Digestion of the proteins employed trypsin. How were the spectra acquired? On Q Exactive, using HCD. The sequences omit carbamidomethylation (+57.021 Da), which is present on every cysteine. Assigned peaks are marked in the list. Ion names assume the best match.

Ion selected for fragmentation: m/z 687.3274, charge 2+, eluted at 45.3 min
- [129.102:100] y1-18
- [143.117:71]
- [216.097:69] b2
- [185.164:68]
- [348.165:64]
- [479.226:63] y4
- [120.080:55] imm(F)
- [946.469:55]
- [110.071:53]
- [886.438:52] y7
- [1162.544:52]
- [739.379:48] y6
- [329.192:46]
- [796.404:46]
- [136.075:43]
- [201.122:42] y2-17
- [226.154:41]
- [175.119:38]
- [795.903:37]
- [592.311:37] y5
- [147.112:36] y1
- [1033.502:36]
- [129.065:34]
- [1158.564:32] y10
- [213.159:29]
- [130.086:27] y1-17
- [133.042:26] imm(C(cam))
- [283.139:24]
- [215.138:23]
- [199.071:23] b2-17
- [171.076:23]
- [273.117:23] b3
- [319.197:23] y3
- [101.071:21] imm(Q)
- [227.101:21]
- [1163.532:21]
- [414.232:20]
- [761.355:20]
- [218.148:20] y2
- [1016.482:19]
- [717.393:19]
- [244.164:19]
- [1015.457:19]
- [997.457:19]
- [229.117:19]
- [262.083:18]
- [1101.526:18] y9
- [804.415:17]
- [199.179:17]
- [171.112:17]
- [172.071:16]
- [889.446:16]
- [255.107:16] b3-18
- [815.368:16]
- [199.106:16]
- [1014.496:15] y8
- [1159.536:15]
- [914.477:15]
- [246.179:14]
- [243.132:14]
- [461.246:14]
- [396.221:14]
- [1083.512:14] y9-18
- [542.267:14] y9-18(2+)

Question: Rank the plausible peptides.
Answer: TNGSQFFICTAK (99%)